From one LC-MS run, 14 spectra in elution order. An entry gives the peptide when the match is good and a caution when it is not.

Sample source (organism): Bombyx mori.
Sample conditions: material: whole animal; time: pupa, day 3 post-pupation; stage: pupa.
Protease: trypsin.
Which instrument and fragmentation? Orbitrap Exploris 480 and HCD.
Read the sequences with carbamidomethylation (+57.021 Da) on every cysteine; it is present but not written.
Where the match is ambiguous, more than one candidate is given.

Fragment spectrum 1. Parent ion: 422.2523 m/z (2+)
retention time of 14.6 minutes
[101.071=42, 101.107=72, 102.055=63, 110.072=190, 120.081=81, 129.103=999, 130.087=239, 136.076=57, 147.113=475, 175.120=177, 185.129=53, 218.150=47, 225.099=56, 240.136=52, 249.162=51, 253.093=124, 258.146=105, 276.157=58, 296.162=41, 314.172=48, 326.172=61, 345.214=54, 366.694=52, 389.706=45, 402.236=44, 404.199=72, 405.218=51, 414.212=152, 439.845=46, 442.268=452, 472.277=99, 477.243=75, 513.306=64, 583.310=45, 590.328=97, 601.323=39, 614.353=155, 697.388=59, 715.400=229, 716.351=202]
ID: KTTAPPTK
Conf.: 99%
Next best: none
Cleavages seen: 6 of 7
What each peak is:
147.11 → y(1)
345.21 → y(3)
442.27 → y(4)
513.31 → y(5)
614.35 → y(6)
715.40 → y(7)
402.24 → b(4)
697.39 → b(7)
129.10 → y(1)-H2O
130.09 → y(1)-NH3
314.17 → b(3)-NH3
101.11 → a(1)
296.16 → internal-PPT

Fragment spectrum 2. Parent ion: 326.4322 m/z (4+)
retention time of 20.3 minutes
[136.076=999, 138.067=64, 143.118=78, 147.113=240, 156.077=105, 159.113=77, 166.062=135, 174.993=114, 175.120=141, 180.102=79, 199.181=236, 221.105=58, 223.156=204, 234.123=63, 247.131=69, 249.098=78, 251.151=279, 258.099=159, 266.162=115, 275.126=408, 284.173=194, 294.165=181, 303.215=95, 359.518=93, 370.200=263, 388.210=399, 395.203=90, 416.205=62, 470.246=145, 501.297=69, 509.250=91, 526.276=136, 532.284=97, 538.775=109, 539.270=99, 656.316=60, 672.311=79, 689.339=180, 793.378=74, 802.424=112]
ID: LIHHIYNQHK
Conf.: 99%
Next best: none
Cleavages seen: 7 of 9
What each peak is:
147.11 → y(1)
284.17 → y(2)
526.28 → y(4)
689.34 → y(5)
802.42 → y(6)
470.25 → y(7)²⁺
538.78 → y(8)²⁺
359.52 → y(8)³⁺
501.30 → b(4)
251.15 → b(4)²⁺
266.16 → y(2)-H2O
395.20 → y(3)-NH3
509.25 → y(4)-NH3
672.31 → y(5)-NH3
199.18 → a(2)
247.13 → internal-HH-CO
275.13 → internal-HH
388.21 → internal-IHH
136.08 → immonium Y

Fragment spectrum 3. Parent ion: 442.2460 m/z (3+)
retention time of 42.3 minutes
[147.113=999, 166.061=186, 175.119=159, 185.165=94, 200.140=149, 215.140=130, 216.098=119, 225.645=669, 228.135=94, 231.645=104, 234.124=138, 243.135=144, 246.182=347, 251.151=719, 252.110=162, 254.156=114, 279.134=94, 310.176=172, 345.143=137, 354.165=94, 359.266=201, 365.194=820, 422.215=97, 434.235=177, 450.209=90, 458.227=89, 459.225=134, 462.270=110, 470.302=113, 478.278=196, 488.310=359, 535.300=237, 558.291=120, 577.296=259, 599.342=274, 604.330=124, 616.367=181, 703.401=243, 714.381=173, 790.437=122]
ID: IHNIGSSQELVK
Conf.: 99%
Next best: none
Cleavages seen: 10 of 11
What each peak is:
147.11 → y(1)
246.18 → y(2)
359.27 → y(3)
488.31 → y(4)
616.37 → y(5)
703.40 → y(6)
790.44 → y(7)
251.15 → b(2)
365.19 → b(3)
478.28 → b(4)
535.30 → b(5)
470.30 → y(4)-H2O
599.34 → y(5)-NH3
200.14 → internal-NI-CO
215.14 → internal-EL-CO
216.10 → internal-SQ
228.14 → internal-NI
243.14 → internal-EL
252.11 → internal-HN
345.14 → internal-SQE
422.22 → internal-HNIG
458.23 → internal-SQEL

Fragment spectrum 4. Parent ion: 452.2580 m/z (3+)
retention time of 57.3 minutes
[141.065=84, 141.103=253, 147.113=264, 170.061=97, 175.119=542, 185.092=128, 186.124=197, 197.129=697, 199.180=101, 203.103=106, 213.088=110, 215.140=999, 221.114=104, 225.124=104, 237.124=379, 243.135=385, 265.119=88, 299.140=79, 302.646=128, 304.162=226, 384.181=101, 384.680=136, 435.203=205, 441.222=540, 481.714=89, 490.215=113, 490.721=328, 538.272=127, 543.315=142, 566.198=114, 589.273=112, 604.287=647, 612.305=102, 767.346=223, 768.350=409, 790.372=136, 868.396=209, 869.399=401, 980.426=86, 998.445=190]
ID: NVEILKDPEAVK
Conf.: 60%
Next best: other (confidence 40%)
What each peak is:
147.11 → y(1)
543.32 → y(5)
186.12 → a(2)

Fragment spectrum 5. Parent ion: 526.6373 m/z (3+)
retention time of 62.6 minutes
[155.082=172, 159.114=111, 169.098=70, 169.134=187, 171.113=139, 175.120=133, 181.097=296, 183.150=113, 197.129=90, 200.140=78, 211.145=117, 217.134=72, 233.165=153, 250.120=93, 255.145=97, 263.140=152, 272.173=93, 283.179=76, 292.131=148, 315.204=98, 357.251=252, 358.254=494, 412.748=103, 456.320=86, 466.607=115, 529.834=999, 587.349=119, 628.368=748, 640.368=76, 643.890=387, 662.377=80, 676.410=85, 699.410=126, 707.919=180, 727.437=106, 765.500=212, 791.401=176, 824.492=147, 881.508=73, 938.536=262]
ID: YQLDHRPVAILPR
Conf.: 99%
Next best: none
Cleavages seen: 7 of 12
What each peak is:
175.12 → y(1)
272.17 → y(2)
765.50 → y(7)
529.83 → y(9)²⁺
587.35 → y(10)²⁺
643.89 → y(11)²⁺
707.92 → y(12)²⁺
292.13 → b(2)
255.15 → y(2)-NH3
699.41 → y(12)-NH3²⁺
Probably co-isolated: LGGPVPLEAAK (2+), giving b(2) 171.11, y(6) 628.37, y(7) 727.44, y(8) 824.49, y(9) 881.51, y(10) 938.54

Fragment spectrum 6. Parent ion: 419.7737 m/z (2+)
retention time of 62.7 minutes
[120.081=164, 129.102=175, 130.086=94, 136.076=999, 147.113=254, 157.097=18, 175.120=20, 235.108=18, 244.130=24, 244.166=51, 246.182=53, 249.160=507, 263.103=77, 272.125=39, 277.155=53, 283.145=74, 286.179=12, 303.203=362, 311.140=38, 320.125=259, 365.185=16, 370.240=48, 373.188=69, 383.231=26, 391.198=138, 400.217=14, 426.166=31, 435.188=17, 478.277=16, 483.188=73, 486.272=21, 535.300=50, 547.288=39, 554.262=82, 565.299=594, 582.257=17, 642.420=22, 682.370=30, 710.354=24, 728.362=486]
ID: VPSVVIPK
Conf.: 90%
Next best: none
Cleavages seen: 5 of 7
What each peak is:
147.11 → y(1)
244.17 → y(2)
642.42 → y(6)
370.24 → y(7)²⁺
383.23 → b(4)
129.10 → y(1)-H2O
130.09 → y(1)-NH3

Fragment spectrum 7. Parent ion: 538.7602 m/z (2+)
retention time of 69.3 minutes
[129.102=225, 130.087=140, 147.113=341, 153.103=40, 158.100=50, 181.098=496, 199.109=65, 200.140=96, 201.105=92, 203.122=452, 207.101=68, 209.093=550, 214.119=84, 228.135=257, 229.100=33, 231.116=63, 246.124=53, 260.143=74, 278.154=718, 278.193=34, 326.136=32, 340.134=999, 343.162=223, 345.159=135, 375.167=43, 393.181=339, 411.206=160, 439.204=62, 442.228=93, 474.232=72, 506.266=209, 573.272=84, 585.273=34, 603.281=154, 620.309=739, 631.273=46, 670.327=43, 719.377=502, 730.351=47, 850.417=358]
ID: EPMVNLDMK
Conf.: 99%
Next best: none
Cleavages seen: 7 of 8
What each peak is:
147.11 → y(1)
278.15 → y(2)
393.18 → y(3)
506.27 → y(4)
620.31 → y(5)
719.38 → y(6)
850.42 → y(7)
129.10 → y(1)-H2O
130.09 → y(1)-NH3
260.14 → y(2)-H2O
375.17 → y(3)-H2O
603.28 → y(5)-NH3
209.09 → b(2)-H2O
340.13 → b(3)-H2O
439.20 → b(4)-H2O
199.11 → a(2)
200.14 → internal-NL-CO
201.11 → internal-PM-CO
203.12 → internal-MV-CO
214.12 → internal-VN
228.14 → internal-NL
229.10 → internal-PM
231.12 → internal-MV
343.16 → internal-NLD
345.16 → internal-MVN
442.23 → internal-VNLD
670.33 → internal-PMVNLD

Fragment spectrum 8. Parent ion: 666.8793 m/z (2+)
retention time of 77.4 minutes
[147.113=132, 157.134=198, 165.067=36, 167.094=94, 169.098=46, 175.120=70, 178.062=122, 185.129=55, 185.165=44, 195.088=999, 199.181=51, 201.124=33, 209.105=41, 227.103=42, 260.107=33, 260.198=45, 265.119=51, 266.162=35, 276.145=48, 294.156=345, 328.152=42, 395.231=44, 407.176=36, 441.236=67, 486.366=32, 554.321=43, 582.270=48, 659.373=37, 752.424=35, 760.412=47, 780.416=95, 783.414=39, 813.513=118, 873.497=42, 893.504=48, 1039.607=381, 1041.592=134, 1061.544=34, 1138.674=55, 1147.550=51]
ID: GHVPEPTELLLK
Conf.: 99%
Next best: none
Cleavages seen: 6 of 11
What each peak is:
147.11 → y(1)
260.20 → y(2)
486.37 → y(4)
813.51 → y(7)
1039.61 → y(9)
1138.67 → y(10)
195.09 → b(2)
294.16 → b(3)
276.15 → b(3)-H2O
167.09 → a(2)
266.16 → a(3)
227.10 → internal-PE
328.15 → internal-EPT
441.24 → internal-PTEL
554.32 → internal-PTELL

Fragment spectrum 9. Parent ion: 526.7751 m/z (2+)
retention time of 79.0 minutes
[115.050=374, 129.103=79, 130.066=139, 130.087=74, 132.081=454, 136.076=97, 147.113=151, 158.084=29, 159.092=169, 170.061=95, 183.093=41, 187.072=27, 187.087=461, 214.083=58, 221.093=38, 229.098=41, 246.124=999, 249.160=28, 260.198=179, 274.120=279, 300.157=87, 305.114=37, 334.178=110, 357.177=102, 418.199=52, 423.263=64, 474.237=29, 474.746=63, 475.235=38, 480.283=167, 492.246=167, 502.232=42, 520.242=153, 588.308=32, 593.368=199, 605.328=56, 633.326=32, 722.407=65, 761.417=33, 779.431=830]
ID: SWGELGYIK
Conf.: 99%
Next best: none
Cleavages seen: 7 of 8
What each peak is:
147.11 → y(1)
260.20 → y(2)
423.26 → y(3)
480.28 → y(4)
593.37 → y(5)
722.41 → y(6)
779.43 → y(7)
274.12 → b(2)
129.10 → y(1)-H2O
130.09 → y(1)-NH3
761.42 → y(7)-H2O
474.75 → y(8)-NH3²⁺
246.12 → a(2)
187.07 → internal-GE
221.09 → internal-GY
300.16 → internal-GEL
334.18 → internal-LGY
357.18 → internal-GELG
136.08 → immonium Y
159.09 → immonium W

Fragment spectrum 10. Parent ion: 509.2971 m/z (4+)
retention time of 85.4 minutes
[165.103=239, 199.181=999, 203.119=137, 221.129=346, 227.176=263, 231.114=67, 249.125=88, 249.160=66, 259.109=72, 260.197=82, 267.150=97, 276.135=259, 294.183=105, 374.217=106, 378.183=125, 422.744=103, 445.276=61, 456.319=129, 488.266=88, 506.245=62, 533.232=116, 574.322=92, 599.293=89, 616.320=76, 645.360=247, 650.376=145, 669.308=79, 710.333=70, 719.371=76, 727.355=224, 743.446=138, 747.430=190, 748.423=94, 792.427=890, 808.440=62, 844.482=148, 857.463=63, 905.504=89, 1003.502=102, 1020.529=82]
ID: ILGVPTHPVLYPPPLHQR
Conf.: 60%
Next best: other (confidence 40%)
What each peak is:
650.38 → y(5)
747.43 → y(6)
374.22 → y(6)²⁺
844.48 → y(7)
422.74 → y(7)²⁺
227.18 → b(2)
199.18 → a(2)
Probably co-isolated: LIFAENAIK (2+), giving y(2) 260.20, y(4) 445.28, b(5) 574.32, y(6) 645.36, y(7) 792.43

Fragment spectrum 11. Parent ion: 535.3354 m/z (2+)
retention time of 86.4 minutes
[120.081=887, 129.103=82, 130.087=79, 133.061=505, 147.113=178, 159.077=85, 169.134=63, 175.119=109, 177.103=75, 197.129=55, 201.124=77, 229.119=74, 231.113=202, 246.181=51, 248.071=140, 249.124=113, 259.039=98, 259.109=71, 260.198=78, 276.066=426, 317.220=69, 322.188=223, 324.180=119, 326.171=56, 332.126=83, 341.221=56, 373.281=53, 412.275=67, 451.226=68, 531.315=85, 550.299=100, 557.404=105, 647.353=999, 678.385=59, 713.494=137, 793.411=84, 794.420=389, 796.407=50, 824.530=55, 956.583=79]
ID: LDQGVALILK
Conf.: 90%
Next best: none
Cleavages seen: 7 of 9
What each peak is:
147.11 → y(1)
260.20 → y(2)
373.28 → y(3)
557.40 → y(5)
713.49 → y(7)
956.58 → y(9)
229.12 → b(2)
129.10 → y(1)-H2O
130.09 → y(1)-NH3
824.53 → y(8)-NH3
201.12 → a(2)
Probably co-isolated: EFDFDVAVK (2+), giving y(2) 246.18, y(3) 317.22, y(5) 531.32, y(6) 678.39, y(7) 793.41

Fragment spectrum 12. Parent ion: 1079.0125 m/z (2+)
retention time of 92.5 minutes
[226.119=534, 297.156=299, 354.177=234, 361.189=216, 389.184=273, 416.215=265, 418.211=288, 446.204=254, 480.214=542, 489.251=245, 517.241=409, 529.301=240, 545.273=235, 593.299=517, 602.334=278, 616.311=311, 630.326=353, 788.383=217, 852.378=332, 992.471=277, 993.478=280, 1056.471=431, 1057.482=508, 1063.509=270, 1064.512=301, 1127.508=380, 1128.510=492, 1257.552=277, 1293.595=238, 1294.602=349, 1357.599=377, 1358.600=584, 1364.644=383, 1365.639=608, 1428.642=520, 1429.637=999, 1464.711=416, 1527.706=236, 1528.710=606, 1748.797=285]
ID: LAGPAGYVATEAGFGSDIGM(ox)EK
Conf.: 90%
Next best: none
Cleavages seen: 8 of 21
What each peak is:
480.21 → y(4)
593.30 → y(5)
852.38 → y(8)
1056.47 → y(10)
1127.51 → y(11)
1357.60 → y(13)
1428.64 → y(14)
1527.71 → y(15)
630.33 → b(7)
416.22 → y(4)-CH4SO
529.30 → y(5)-CH4SO
788.38 → y(8)-CH4SO
992.47 → y(10)-CH4SO
1063.51 → y(11)-CH4SO
1293.60 → y(13)-CH4SO
1364.64 → y(14)-CH4SO
602.33 → a(7)
226.12 → internal-AGP
297.16 → internal-AGPA
389.18 → internal-PAGY
993.48 → y(10)-CH4SO 13C
1057.48 → y(10) 13C
1064.51 → y(11)-CH4SO 13C
1128.51 → y(11) 13C
1294.60 → y(13)-CH4SO 13C
1358.60 → y(13) 13C
1365.64 → y(14)-CH4SO 13C

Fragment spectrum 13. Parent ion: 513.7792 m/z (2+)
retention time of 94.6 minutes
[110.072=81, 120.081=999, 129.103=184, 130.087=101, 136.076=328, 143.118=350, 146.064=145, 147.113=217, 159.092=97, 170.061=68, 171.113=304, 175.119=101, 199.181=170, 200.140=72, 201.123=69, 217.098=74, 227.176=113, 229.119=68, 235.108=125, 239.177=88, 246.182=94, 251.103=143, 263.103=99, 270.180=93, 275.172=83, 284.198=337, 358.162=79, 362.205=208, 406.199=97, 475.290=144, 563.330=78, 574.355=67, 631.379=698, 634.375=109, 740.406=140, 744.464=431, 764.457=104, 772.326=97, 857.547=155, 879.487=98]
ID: FDLEYIVK
Conf.: 98%
Next best: none
Cleavages seen: 4 of 7
What each peak is:
147.11 → y(1)
246.18 → y(2)
764.46 → y(6)
879.49 → y(7)
263.10 → b(2)
129.10 → y(1)-H2O
130.09 → y(1)-NH3
235.11 → a(2)
358.16 → internal-DLE
406.20 → internal-LEY
120.08 → immonium F
136.08 → immonium Y

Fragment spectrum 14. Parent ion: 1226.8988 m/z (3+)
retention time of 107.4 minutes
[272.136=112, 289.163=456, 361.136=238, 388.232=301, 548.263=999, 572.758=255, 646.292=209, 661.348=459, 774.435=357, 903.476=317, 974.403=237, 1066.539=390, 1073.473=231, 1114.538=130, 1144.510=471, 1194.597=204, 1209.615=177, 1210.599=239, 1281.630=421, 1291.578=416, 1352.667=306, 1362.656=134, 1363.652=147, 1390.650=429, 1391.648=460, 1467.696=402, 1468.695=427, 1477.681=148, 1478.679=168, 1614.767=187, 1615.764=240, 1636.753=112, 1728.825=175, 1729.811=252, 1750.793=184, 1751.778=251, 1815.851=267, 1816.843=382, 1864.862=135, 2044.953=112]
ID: CLQEDRGDVAFVSSADLSNFDASQYELLCVNR
Conf.: 99%
Next best: none
Cleavages seen: 19 of 31
What each peak is:
289.16 → y(2)
388.23 → y(3)
548.26 → y(4)
661.35 → y(5)
774.44 → y(6)
903.48 → y(7)
1066.54 → y(8)
1194.60 → y(9)
1281.63 → y(10)
1352.67 → y(11)
1467.70 → y(12)
1614.77 → y(13)
1815.85 → y(15)
974.40 → b(8)
1073.47 → b(9)
1144.51 → b(10)
572.76 → b(10)²⁺
1291.58 → b(11)
646.29 → b(11)²⁺
1390.65 → b(12)
1477.68 → b(13)
272.14 → y(2)-NH3
1362.66 → a(12)
361.14 → internal-SSAD
1363.65 → a(12) 13C
1391.65 → b(12) 13C
1468.70 → y(12) 13C
1478.68 → b(13) 13C
1615.76 → y(13) 13C
1816.84 → y(15) 13C